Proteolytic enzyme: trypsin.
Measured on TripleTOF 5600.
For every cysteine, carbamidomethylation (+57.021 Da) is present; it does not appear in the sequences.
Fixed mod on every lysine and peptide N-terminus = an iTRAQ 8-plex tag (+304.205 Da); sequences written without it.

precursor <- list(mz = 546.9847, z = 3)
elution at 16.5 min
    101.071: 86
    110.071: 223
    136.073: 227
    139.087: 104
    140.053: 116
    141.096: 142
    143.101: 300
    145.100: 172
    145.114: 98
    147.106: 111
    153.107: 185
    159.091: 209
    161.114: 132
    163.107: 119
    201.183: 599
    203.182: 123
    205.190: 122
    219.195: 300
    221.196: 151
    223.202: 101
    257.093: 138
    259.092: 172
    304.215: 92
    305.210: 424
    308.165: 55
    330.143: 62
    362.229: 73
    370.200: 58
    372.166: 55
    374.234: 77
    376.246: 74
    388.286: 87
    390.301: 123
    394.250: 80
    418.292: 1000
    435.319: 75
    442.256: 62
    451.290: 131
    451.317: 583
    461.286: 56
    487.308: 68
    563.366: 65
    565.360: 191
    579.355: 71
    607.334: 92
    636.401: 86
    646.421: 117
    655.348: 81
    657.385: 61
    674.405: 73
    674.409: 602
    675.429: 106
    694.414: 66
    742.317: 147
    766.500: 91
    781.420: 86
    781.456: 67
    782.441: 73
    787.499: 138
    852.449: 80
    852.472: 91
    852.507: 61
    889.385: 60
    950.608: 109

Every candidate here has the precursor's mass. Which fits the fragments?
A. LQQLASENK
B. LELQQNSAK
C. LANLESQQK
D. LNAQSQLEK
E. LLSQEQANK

Answer A: LQQLASENK. Count of matched b and y ions: 8 for A, 3 for B, 3 for C, 2 for D and 4 for E.

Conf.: almost certain
Annotated peaks: y1 = 451.317, y2 = 565.360, y3 = 694.414, y4 = 781.420, y5 = 852.472, b1 = 418.292, b3 = 674.409, b4 = 787.499, b3-17 = 657.385, a1 = 390.301, a3 = 646.421, imm Q = 101.071, whole tag = 305.210